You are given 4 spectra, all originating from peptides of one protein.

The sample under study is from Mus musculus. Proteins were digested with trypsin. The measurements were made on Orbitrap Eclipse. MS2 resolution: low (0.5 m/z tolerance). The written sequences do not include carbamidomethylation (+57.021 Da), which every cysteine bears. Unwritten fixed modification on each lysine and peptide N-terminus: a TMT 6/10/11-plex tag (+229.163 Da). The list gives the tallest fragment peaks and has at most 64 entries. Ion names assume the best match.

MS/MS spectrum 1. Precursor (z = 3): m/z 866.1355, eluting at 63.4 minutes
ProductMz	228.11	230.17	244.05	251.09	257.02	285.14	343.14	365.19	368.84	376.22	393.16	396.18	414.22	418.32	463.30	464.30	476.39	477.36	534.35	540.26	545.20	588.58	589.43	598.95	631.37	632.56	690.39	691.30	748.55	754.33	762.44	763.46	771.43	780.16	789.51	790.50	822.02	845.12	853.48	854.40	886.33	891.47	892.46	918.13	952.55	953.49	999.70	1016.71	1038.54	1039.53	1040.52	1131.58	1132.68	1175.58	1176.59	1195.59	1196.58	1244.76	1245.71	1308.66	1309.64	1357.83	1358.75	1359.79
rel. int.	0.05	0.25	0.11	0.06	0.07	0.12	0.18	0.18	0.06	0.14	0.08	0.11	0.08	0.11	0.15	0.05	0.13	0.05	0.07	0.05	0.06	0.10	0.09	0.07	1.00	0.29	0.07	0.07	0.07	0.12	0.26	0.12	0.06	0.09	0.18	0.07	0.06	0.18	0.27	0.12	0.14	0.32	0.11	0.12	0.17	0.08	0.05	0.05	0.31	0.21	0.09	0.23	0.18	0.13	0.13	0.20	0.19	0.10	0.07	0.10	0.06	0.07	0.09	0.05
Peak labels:
376.22: y1
463.30: y2
534.35: y3
631.37: y4
762.44: y5
891.47: y6
1038.54: y7
1175.58: y8
588.58: y8 2+
393.16: b1
540.26: b2
754.33: b4
952.55: b6
1195.59: b8
1308.66: b9
780.16: b11 2+
918.13: b13 2+
365.19: a1
853.48: b5 or b12 2+
464.30: y2 M+1
632.56: y4 M+1
763.46: y5 M+1
892.46: y6 M+1
953.49: b6 M+1
1039.53: y7 M+1
1309.64: b9 M+1
Assignment: YM(+15.99)LTVVQDILHFEMPASK
ID confidence: 0.99
Next best: none

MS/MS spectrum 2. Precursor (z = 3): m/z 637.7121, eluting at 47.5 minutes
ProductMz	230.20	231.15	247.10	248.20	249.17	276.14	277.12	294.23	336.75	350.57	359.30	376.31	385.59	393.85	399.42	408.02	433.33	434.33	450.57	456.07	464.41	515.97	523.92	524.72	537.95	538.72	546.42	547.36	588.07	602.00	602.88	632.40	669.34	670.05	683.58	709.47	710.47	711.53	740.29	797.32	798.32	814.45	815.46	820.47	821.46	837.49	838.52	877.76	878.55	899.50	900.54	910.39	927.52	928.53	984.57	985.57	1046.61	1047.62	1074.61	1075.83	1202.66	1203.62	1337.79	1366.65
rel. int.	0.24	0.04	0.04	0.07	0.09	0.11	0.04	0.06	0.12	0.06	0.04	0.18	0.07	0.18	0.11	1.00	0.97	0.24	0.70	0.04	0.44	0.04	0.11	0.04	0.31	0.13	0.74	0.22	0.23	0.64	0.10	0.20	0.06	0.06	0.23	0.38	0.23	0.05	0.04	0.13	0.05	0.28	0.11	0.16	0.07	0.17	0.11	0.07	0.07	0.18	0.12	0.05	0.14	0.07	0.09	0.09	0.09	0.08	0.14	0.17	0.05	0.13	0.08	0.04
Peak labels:
376.31: y1
433.33: y2
546.42: y3
709.47: y4
837.49: y5
984.57: y6
294.23: b3 2+
814.45: b5
408.02: b5 2+
927.52: b6
464.41: b6 2+
1074.61: b7
537.95: b7 2+
1202.66: b8
602.00: b8 2+
683.58: b9 2+
359.30: y1-NH3
820.47: y5-NH3
434.33: y2 M+1
547.36: y3 M+1
710.47: y4 M+1
815.46: b5 M+1
821.46: y5-NH3 M+1
838.52: y5 M+1
928.53: b6 M+1
Assignment: RSNLNIFQYIGK
ID confidence: 0.99
Next best: none

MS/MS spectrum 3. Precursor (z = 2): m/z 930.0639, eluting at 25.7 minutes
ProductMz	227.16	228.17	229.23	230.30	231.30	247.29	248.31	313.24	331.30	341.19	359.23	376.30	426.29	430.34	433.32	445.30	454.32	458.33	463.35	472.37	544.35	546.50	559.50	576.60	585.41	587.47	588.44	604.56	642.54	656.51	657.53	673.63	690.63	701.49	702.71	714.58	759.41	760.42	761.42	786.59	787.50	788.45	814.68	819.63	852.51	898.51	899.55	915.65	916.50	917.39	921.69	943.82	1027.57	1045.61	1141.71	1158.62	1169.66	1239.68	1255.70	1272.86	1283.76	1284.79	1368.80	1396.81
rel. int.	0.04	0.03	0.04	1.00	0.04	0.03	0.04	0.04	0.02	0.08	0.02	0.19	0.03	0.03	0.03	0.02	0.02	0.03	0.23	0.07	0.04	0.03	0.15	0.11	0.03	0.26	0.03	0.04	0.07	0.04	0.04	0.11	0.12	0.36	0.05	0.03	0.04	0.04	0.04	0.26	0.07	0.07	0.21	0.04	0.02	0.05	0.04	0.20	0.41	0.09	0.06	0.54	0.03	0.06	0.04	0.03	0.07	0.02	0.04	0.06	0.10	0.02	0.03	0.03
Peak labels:
376.30: y1
463.35: y2
576.60: y3
690.63: y4
819.63: y5
916.50: y6
1045.61: y7
1158.62: y8
1272.86: y9
587.47: b1
701.49: b2
814.68: b3
943.82: b4
1169.66: b6
1283.76: b7
1396.81: b8
359.23: y1-NH3
445.30: y2-H2O
898.51: y6-H2O
1027.57: y7-H2O
559.50: a1
673.63: a2
786.59: a3
915.65: a4
588.44: b1 M+1
917.39: y6 M+1
1284.79: b7 M+1
Assignment: KNLEPENLSK
ID confidence: 0.99
Next best: none

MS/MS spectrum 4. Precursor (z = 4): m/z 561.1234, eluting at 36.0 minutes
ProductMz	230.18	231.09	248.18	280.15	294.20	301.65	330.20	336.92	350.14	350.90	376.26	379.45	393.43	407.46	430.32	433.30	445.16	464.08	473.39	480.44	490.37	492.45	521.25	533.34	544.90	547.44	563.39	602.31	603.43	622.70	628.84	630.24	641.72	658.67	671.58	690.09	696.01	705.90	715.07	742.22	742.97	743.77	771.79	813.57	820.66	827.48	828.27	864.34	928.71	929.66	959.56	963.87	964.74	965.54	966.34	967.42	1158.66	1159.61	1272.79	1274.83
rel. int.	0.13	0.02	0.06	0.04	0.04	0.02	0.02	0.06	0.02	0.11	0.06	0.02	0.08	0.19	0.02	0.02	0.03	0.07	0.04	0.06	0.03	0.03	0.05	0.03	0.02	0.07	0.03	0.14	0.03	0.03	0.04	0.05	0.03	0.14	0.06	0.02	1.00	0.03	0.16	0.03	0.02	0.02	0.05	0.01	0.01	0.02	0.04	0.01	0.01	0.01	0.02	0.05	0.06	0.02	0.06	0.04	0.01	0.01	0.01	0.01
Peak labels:
376.26: y1
602.31: y3
301.65: y3 2+
480.44: y4 2+
544.90: y5 2+
630.24: y7 2+
658.67: y8 2+
715.07: y9 2+
771.79: y10 2+
828.27: y11 2+
294.20: b1 2+
350.90: b2 2+
407.46: b3 2+
464.08: b4 2+
492.45: b5 2+
603.43: y3 M+1
Assignment: KLILGGLEKPEK
ID confidence: 0.99
Next best: none

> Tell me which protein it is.
Microsomal triglyceride transfer protein large subunit (Mttp, O08601).

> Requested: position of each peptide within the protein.
KNLEPENLSK (313-322), KLILGGLEKPEK (455-466), YMLTVVQDILHFEMPASK (573-590), RSNLNIFQYIGK (644-655).

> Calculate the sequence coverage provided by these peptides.
Of the 894 residues in the protein, the peptides cover 52, or 6%.